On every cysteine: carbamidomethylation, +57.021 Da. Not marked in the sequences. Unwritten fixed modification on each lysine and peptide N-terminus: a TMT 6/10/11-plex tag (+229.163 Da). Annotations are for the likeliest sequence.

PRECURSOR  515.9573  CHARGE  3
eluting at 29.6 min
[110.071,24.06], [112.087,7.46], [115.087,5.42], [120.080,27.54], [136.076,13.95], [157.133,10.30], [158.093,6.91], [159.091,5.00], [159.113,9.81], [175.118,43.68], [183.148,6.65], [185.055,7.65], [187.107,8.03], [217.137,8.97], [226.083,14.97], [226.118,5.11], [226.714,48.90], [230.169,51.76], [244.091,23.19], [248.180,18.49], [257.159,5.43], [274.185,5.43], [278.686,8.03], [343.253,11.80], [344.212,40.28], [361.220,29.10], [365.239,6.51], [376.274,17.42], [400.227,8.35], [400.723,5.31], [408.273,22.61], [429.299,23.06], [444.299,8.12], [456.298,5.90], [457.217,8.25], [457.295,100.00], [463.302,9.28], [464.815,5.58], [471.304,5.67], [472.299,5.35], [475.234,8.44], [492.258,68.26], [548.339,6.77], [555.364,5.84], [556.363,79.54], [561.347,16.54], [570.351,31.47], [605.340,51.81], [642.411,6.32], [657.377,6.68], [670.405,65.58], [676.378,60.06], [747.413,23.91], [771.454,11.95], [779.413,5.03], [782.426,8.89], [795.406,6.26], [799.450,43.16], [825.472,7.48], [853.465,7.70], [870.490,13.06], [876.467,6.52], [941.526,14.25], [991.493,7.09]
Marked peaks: 175.118 is y1 +R, 274.185 is y2 +V, 361.220 is y3 +S, 492.258 is y4 +M, 605.340 is y5 +I, 676.378 is y6 +A, 747.413 is y7 +A, 876.467 is y8 +E, 344.212 is b1 +N, 457.295 is b2 +L, 556.363 is b3 +V, 670.405 is b4 +N, 799.450 is b5 +E, 870.490 is b6 +A, 941.526 is b7 +A, 158.093 is y1-NH3, 257.159 is y2-NH3, 475.234 is y4-NH3, 782.426 is b5-NH3, 853.465 is b6-NH3, 429.299 is a2, 642.411 is a4, 771.454 is a5, 159.113 is int SV-CO, 187.107 is int SV, 226.083 is int NE-H2O, 244.091 is int NE, 112.087 is immonium R-NH3, 230.169 is tag ion
Suggested sequence: NLVNEAAIMSVR
Reliability: 0.99
Precursor error: -3.0 ppm | Explained intensity: 68% | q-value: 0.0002 | Precursor neutral mass: 1544.850 Da | Order taken from the database: none

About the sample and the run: The material is from Arabidopsis thaliana. Sample details: material: whole seedlings. The protease used was trypsin. Fragmentation by HCD; spectra measured on Q Exactive.